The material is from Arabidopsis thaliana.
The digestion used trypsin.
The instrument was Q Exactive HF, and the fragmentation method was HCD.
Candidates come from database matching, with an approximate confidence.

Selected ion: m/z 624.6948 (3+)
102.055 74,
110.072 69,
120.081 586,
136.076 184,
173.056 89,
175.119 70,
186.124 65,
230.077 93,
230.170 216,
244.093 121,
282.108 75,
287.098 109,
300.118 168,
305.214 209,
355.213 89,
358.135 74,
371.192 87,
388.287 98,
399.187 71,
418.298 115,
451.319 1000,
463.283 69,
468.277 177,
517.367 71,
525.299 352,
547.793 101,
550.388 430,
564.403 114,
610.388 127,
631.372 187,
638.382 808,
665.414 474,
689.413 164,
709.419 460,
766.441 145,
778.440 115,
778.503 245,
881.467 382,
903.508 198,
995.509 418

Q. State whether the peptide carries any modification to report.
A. Yes. To be listed: a TMTpro tag on the N-terminus and a TMTpro tag on K12.

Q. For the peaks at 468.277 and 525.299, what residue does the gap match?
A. The gap is 57.022, which matches glycine (G), residue mass 57.021.

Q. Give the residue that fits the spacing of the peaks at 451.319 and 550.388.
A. The difference is 99.069, which corresponds to valine (V), residue mass 99.068.

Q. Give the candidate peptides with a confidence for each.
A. {"(+304.21)-YGLAGDNVLDVK(+304.21)": 0.99}

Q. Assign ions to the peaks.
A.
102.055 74 ?,
110.072 69 ?,
120.081 586 ?,
136.076 184 Y immonium,
173.056 89 int(GD),
175.119 70 ?,
186.124 65 ?,
230.077 93 int(DN),
230.170 216 ?,
244.093 121 int(AGD),
282.108 75 ?,
287.098 109 int(GDN),
300.118 168 ?,
305.214 209 tag ion,
355.213 89 ?,
358.135 74 int(AGDN),
371.192 87 ?,
388.287 98 ?,
399.187 71 ?,
418.298 115 ?,
451.319 1000 y1,
463.283 69 ?,
468.277 177 b1,
517.367 71 ?,
525.299 352 b2,
547.793 101 ?,
550.388 430 y2,
564.403 114 ?,
610.388 127 a3,
631.372 187 ?,
638.382 808 b3,
665.414 474 y3,
689.413 164 ?,
709.419 460 b4,
766.441 145 b5,
778.440 115 ?,
778.503 245 y4,
881.467 382 b6,
903.508 198 ?,
995.509 418 b7

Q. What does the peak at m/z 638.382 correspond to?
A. The m/z 638.382 peak is b3, meaning the first 3 residues (YGL), charge 1+.

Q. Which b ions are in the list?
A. b1, b2, b3, b4, b5, b6 and b7.

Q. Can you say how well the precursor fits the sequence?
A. Calculated m/z 624.6956 implies an error of -1.3 ppm.